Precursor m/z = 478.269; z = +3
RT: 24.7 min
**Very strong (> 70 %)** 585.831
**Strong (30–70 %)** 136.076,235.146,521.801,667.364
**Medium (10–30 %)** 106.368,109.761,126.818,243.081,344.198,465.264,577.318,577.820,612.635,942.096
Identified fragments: Imm-Y = 136.076 | a2 = 235.146 | y5^2 = 344.198 | y7^2 = 465.264 | y8^2 = 521.801 | y9-17^2 = 577.318 | y9-17^2 iso1 = 577.820 | y9^2 = 585.831 | y10^2 = 667.364
Plausible peptides:
- VYQIIEEINRR [99%]
Monoisotopic mass: 1431.7834 Da
Matched intensity: 84%
Backbone bonds with an ion: 5 of 10
Neutral mass: 1431.785 Da

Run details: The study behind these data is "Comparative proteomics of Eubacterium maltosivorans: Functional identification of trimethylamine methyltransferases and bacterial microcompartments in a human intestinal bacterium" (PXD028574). Organism: Eubacterium maltosivorans. Sample conditions: material: cells; medium: basal medium with 2.5 g/L peptone and 2.5 g/L yeast extract; time: late exponential phase. The digesting enzyme was trypsin. The fragmentation method was HCD, and the measurements were made on Orbitrap Exploris 480.